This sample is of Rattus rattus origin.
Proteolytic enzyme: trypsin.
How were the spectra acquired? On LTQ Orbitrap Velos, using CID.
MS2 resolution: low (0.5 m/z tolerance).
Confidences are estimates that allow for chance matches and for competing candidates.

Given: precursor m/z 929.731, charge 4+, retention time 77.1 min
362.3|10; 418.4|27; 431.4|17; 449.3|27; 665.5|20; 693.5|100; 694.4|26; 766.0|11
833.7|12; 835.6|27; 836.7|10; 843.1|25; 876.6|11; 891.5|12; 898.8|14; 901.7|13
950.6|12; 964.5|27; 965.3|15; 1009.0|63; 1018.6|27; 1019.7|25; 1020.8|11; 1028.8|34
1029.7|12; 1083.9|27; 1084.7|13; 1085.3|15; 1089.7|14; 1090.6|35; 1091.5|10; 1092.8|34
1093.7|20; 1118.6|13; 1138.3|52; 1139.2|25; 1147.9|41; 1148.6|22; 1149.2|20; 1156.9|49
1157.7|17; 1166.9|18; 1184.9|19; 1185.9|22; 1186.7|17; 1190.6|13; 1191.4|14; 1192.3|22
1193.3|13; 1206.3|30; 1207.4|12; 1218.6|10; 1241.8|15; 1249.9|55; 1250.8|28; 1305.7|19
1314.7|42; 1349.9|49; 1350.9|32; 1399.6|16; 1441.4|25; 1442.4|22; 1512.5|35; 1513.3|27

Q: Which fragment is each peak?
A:
mz,ion
835.6,y4
418.4,y4++
950.6,y5 +D
843.1,y11++
964.5,y13++ +LE
1028.8,y14++ +E
1092.8,y15++ +Q
1156.9,y16++ +Q
1206.3,y17++ +V
1249.9,y18++ +S
833.7,y18+++
1349.9,y20++ +AE
1399.6,y21++ +V
1512.5,y23++ +PE
362.3,b1 +(+304.21)-G
449.3,b2 +S
693.5,b4 +PF
1018.6,b7 +PEV
1089.7,b8 +A
1218.6,b9 +E
1305.7,b10 +S
1441.4,b23++
431.4,b2-H2O
665.5,a4
891.5,a6
1190.6,y7-NH3 or a9
694.4,b4 M+1
836.7,y4 M+1

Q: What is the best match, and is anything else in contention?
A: (+304.21)-GSPFPEVAESVQQELESYRAQEDEVK(+304.21)R, near certain, 99%

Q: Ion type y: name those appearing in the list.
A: y4, y5, y11, y13, y14, y15, y16, y17, y18, y20, y21 and y23.

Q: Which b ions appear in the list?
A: b1, b2, b4, b7, b8, b9, b10 and b23.